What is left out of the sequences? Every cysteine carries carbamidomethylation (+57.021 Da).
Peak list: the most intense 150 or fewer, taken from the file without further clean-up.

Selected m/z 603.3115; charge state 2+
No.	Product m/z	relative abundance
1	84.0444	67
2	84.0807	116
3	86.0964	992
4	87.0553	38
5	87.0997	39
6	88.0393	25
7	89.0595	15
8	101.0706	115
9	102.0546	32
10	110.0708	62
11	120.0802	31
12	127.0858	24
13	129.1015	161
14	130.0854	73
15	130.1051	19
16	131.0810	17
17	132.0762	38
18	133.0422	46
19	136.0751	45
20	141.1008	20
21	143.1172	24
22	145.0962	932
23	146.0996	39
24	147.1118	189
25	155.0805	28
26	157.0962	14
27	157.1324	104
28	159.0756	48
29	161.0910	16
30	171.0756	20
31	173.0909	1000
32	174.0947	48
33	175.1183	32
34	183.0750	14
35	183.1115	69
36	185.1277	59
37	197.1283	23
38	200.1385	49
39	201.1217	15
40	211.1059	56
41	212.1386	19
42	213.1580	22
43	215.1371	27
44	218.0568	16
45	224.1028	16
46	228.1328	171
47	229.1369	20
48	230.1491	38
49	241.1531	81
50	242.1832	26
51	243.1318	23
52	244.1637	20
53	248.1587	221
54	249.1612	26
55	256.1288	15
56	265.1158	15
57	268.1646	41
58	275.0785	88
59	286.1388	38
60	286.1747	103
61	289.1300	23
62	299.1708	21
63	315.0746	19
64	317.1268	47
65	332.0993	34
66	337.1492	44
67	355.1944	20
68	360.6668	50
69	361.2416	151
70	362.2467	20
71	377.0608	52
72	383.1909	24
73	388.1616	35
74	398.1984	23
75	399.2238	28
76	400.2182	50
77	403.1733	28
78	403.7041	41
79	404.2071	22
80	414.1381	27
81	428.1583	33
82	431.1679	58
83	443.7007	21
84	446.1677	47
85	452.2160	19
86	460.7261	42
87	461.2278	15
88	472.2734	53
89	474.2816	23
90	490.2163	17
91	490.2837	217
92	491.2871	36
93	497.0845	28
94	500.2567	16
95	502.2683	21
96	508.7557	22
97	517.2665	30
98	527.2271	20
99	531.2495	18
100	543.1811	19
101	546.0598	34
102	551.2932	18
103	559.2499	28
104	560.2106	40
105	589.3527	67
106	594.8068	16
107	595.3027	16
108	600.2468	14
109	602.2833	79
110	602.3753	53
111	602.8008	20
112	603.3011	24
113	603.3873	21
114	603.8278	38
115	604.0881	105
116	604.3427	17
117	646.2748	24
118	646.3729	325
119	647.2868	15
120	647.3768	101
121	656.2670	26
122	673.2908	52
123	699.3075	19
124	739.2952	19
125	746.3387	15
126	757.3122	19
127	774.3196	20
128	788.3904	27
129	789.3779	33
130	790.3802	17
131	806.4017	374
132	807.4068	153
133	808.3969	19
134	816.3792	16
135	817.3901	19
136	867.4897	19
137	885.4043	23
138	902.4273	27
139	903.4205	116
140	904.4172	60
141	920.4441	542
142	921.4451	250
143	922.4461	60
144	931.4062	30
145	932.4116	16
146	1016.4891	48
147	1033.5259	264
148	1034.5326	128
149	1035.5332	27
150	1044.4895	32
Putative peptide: TALNCGVELTK
Confidence: very high
Mods: only the fixed ones; Matched intensity: 78%; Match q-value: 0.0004; Species: Homo sapiens; Cleavage: one end was not made by the enzyme
Ions assigned: 84.04 = imm(E-H2O), 84.08 = imm(K-NH3), 86.10 = imm(L/I), 87.06 = imm(N), 87.10 = imm(L/I) 13C, 102.05 = imm(E), 129.10 = y1-H2O, 130.09 = y1-NH3, 130.11 = y1-H2O 13C, 133.04 = imm(C(cam)), 145.10 = a2, 146.10 = a2 13C, 147.11 = y1, 155.08 = b2-H2O, 157.10 = internal-GV, 157.13 = internal-AL-CO, 173.09 = b2, 174.09 = b2 13C, 185.13 = internal-AL, 197.13 = internal-LT-H2O, 200.14 = internal-LN-CO, 215.14 = internal-LT, 218.06 = internal-CG, 228.13 = internal-LN, 229.14 = internal-LN 13C, 230.15 = y2-H2O, 243.13 = internal-EL, 248.16 = y2, 249.16 = y2 13C, 268.16 = b3-H2O, 275.08 = internal-NC, 286.14 = internal-GVE, 286.17 = b3, 299.17 = internal-ALN, 317.13 = internal-CGV, 332.10 = internal-NCG, 361.24 = y3, 362.25 = y3 13C, 383.19 = b4-NH3, 388.16 = internal-LNC, 399.22 = internal-GVEL, 400.22 = b4, 403.70 = y7 2+, 404.21 = y7 2+ 13C, 431.17 = internal-NCGV, 446.17 = internal-CGVE, 452.22 = y8-NH3 2+, 460.73 = y8 2+, 461.23 = y8 2+ 13C, 472.27 = y4-H2O, 490.28 = y4, 491.29 = y4 13C, 508.76 = y9-NH3 2+, 517.27 = y9 2+, 589.35 = y5, 646.37 = y6, 647.38 = y6 13C, 699.31 = b7-NH3, 788.39 = y7-H2O, 789.38 = y7-NH3, 790.38 = y7-NH3 13C, 806.40 = y7, 807.41 = y7 13C, 902.43 = y8-H2O, 903.42 = y8-NH3, 904.42 = y8-NH3 13C, 920.44 = y8, 921.45 = y8 13C, 922.45 = y8 13C2, 1033.53 = y9, 1034.53 = y9 13C, 1035.53 = y9 13C2

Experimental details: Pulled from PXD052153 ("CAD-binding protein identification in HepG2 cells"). Species sampled: Homo sapiens. Conditions of this sample: strain: HepG2; material: cell lysate; genotype: stable expression of FLAG-tagged CAD; treatment: pull-down with bait FLAG-CAD; extract: anti-FLAG M2 affinity purification, on-bead tryptic digest. Proteins were cut into peptides with trypsin. Instrument: Q Exactive, HCD.